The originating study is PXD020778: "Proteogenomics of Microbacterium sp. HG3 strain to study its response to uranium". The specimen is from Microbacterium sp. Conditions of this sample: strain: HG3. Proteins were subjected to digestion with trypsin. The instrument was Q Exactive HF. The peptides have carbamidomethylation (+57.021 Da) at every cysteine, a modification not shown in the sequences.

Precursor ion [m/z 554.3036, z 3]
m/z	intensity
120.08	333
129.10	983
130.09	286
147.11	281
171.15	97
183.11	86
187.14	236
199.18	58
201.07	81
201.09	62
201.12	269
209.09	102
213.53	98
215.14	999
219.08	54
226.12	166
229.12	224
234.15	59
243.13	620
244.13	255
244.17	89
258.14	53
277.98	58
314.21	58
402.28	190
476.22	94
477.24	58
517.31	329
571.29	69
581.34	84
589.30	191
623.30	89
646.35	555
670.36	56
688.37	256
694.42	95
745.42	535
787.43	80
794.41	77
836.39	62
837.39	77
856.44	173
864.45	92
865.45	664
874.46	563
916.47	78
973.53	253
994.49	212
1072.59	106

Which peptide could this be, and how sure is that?
MDKTIVVEVEDRVK (high, 99%)

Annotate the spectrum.
129.10 (y1-H2O); 130.09 (y1-NH3); 147.11 (y1); 219.08 (a2); 314.21 (internal TIV); 402.28 (y3); 476.22 (b4); 517.31 (y4); 571.29 (b5-H2O); 589.30 (b5); 646.35 (y5); 670.36 (b6-H2O); 688.37 (b6); 745.42 (y6); 787.43 (b7); 856.44 (y7-H2O); 874.46 (y7); 916.47 (b8); 973.53 (y8); 1072.59 (y9)